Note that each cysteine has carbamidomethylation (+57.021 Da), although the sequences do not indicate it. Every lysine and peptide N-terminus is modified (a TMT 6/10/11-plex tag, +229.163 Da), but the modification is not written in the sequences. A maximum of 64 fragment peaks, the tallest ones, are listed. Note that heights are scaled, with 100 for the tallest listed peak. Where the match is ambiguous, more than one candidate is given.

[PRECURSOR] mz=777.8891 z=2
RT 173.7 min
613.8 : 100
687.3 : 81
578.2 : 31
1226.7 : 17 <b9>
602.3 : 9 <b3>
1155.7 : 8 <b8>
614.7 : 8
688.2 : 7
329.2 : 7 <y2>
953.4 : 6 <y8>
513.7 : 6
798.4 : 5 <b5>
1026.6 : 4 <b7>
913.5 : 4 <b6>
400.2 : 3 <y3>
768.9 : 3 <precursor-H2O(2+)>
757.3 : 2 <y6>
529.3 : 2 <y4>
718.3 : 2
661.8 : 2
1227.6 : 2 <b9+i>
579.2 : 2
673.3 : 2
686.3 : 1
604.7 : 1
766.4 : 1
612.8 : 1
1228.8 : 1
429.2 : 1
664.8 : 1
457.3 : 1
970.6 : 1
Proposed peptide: DWAPVDLEAFY
P(correct): 0.99
Mods: only the fixed ones | Formula: C72[13C]4H104N13[15N]O21 | Monoisotopic mass: 1553.7605 Da | Bond coverage: 6 of 10 | Source protein: Narbonolide/10-deoxymethynolide synthase PikA1 (PAPYR_8948, A0ABQ8U9J5) | Precursor neutral mass: 1553.764 Da | Specificity: one end was not made by the enzyme

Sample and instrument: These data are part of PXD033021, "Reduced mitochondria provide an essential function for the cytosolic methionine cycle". The biological source of the sample is Paratrimastix pyriformis. Recorded for this sample: material: cells; tmt channels: differential centrifugation subcellular fractions (LOPIT). Digest: trypsin. MS/MS on Orbitrap Fusion, fragmentation by CID. Fragment tolerance: 0.5 m/z.